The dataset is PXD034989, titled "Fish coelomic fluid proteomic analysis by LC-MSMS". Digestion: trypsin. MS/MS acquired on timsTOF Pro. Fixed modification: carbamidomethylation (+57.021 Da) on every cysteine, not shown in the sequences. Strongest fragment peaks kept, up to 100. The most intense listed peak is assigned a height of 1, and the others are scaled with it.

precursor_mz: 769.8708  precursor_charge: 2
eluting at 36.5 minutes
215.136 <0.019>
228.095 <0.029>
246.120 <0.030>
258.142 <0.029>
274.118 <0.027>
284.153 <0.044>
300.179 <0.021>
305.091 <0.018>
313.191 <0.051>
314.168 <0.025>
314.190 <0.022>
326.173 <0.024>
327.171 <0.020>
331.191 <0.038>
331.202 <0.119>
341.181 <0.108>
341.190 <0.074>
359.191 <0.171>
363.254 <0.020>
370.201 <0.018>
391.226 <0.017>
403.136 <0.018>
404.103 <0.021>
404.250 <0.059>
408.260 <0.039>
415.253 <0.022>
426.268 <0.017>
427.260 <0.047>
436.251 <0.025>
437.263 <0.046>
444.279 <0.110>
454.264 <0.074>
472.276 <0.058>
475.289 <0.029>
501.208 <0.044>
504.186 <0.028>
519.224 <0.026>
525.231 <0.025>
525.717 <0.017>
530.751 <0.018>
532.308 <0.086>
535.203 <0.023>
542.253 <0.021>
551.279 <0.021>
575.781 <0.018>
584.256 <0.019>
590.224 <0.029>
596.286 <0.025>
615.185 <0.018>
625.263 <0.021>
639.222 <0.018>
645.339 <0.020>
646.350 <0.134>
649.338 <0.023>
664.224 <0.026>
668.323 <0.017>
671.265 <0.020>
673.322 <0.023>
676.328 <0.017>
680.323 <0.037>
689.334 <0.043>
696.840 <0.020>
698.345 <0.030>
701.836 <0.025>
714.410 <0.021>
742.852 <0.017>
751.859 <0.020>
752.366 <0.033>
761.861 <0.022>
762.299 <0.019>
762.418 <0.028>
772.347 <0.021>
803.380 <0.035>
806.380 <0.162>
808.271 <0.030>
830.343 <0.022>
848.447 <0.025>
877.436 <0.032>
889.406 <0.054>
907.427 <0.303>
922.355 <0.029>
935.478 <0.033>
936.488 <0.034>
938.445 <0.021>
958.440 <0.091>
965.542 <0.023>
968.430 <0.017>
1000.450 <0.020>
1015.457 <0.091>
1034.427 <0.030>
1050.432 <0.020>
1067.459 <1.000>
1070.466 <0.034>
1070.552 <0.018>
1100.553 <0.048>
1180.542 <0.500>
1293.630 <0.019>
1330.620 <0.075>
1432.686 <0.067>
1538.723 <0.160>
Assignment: GSTLLCTCNGASGIK (confidence 99%)
Mods: only the fixed ones; Calculated monoisotopic mass: 1537.7229 Da; Precursor mass error: +2.7 ppm; Share of listed intensity explained: 57%; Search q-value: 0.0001; Observed mass: 1537.727 Da
Annotated peaks:
y10	1067.46
y11	1180.54
y9	907.43
b4	359.19
y8	806.38
prec	1538.72
y7	646.35
a5	444.28
b4-H2O	341.18
y6	532.31
b5-H2O	454.26
y4	404.25
b5	472.28
y13-NH3++	689.33
y5	475.29
int(SGI)	258.14
b3-H2O	228.10
y10-H2O++	525.23
int(STLL)	415.25
y10-NH3	1050.43
y12	1293.63
int(CNGA)	403.14
y10-NH3++	525.72